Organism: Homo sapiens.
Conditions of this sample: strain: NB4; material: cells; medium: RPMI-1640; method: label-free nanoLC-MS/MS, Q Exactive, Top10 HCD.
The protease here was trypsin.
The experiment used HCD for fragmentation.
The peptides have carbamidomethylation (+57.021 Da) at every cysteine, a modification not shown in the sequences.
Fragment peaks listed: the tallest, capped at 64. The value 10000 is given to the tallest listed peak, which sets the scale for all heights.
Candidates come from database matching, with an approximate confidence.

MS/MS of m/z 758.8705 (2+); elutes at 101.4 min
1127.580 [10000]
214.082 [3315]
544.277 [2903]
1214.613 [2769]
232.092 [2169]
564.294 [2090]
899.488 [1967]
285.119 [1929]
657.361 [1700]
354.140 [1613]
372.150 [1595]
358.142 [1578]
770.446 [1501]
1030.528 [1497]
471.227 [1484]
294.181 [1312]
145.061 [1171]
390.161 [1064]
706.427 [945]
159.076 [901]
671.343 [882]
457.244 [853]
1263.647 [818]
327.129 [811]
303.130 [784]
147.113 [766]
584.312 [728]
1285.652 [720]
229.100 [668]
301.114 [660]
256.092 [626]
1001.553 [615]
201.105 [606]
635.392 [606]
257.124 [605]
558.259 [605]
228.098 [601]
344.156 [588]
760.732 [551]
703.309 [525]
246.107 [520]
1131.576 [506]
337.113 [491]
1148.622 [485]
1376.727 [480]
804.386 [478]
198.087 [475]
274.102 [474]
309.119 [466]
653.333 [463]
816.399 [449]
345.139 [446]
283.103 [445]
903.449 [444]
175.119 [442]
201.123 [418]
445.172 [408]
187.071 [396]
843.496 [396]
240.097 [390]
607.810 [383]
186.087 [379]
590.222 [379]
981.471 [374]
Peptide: SGSASPMELLSYFK (firm, 99%)
Mods: none | Chemical formula: C68H105N15O22S | Calculated mass: 1515.7279 Da | Precursor mass error: -1.0 ppm | Protein's organism: Homo sapiens
Assignments:
ion	m/z
y1	147.113
y2	294.181
y3	457.244
y4	544.277
y5	657.361
y6	770.446
y7	899.488
y8	1030.528
y9	1127.580
y9++	564.294
y10	1214.613
y10++	607.810
y11	1285.652
b2	145.061
b3	232.092
b4	303.130
b5	390.161
b3-H2O	214.082
b4-H2O	285.119
b5-H2O	372.150
internal-SA	159.076
internal-PM-CO	201.105
internal-LS	201.123
internal-SAS-H2O	228.098
internal-PM	229.100
internal-SAS	246.107
internal-PME	358.142
internal-SPME	445.172
internal-PMEL	471.227
internal-PMELL	584.312
internal-PMELLS	671.343